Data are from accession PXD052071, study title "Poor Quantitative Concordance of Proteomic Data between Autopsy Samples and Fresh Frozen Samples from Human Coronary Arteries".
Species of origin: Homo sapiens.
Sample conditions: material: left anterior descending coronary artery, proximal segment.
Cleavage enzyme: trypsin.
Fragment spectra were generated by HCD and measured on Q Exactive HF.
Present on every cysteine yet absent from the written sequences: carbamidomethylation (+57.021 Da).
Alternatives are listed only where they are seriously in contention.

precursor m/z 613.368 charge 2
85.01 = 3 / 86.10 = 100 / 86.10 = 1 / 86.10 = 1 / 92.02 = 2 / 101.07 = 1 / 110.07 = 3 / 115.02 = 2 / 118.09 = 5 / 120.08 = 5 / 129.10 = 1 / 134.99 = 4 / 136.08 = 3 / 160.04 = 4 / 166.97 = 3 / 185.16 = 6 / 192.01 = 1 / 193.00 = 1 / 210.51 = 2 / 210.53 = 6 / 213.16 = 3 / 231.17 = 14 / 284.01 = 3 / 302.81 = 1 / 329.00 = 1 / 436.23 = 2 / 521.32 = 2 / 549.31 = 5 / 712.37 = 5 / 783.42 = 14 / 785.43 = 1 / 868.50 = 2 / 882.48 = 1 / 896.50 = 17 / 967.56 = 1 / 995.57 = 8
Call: GLQHLYALVLV [0.99]
PTMs: none
Intensity explained: 77%
Organism: Homo sapiens
Precursor neutral mass: 1224.721 Da
Residues the ladder does not order: G1-H4
Ions assigned:
85.01 = 3 ? / 86.10 = 100 imm L/I / 86.10 = 1 ? / 86.10 = 1 ? / 92.02 = 2 ? / 101.07 = 1 imm Q / 110.07 = 3 imm H / 115.02 = 2 ? / 118.09 = 5 y1 / 120.08 = 5 ? / 129.10 = 1 ? / 134.99 = 4 ? / 136.08 = 3 imm Y / 160.04 = 4 ? / 166.97 = 3 ? / 185.16 = 6 ? / 192.01 = 1 ? / 193.00 = 1 ? / 210.51 = 2 ? / 210.53 = 6 ? / 213.16 = 3 y2-H2O / 231.17 = 14 y2 / 284.01 = 3 ? / 302.81 = 1 ? / 329.00 = 1 ? / 436.23 = 2 b4 / 521.32 = 2 a5 / 549.31 = 5 b5 / 712.37 = 5 b6 / 783.42 = 14 b7 / 785.43 = 1 ? / 868.50 = 2 ? / 882.48 = 1 ? / 896.50 = 17 b8 / 967.56 = 1 ? / 995.57 = 8 b9